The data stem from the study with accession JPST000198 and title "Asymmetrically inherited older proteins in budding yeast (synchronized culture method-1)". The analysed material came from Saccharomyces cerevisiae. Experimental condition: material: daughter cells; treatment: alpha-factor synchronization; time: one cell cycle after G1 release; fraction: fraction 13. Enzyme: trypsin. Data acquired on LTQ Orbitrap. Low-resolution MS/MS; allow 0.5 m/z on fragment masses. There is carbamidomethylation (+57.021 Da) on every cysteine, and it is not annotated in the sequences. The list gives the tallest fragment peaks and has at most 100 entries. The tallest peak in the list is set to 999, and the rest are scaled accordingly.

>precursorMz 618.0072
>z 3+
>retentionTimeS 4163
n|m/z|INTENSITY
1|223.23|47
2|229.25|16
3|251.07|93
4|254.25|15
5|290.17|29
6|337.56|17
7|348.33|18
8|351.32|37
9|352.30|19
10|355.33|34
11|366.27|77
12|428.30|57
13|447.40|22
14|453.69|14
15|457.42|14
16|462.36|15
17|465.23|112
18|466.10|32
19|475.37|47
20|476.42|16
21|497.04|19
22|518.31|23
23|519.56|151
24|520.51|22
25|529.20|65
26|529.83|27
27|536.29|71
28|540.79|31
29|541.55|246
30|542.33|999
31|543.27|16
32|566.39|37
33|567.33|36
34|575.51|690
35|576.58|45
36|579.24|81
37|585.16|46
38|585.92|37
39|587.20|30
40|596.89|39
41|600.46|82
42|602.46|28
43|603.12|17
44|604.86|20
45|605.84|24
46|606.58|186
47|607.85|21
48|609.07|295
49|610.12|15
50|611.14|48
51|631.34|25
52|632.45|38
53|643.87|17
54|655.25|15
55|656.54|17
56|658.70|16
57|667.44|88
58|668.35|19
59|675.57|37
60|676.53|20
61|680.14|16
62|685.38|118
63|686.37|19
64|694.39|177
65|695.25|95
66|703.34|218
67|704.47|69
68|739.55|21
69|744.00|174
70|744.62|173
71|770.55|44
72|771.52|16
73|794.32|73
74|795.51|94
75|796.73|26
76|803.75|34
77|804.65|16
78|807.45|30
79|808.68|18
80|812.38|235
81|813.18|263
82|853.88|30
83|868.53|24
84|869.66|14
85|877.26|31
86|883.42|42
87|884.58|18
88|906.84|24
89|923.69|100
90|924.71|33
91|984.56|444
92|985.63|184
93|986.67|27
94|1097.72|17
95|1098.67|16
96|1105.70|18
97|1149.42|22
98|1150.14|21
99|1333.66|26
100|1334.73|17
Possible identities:
#1 VEHVTHPEQYIPGVLK(+6.02) | near certain
Modified residues: a heavy SILAC label on K16 | Molecular formula: C79[13C]6H132N22O24 | Theoretical neutral mass: 1850.9986 Da | Matched intensity: 50% | Cleavages seen: 10 of 15 | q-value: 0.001 | Organism: Saccharomyces cerevisiae | Measured neutral mass: 1851.000 Da | Stretches of unproven order: T5-H6, P7-E8, P12-G13, V14-K16
Marked peaks:
mz,ion
519.56,y5+
632.45,y6+
795.51,y7+
923.69,y8+
575.51,y10++
694.39,y12++
744.00,y13++
812.38,y14++
542.33,y14+++
877.26,y15++
366.27,b3+
703.34,b6+
1333.66,b11+
667.44,b11++
744.62,b13++
579.24,y15-H2O+++
465.23,b4+ or b8++
685.38,b6-H2O+ or y12-H2O++
520.51,y5+ M+1
704.47,b6+ M+1
924.71,y8+ M+1
1334.73,b11+ M+1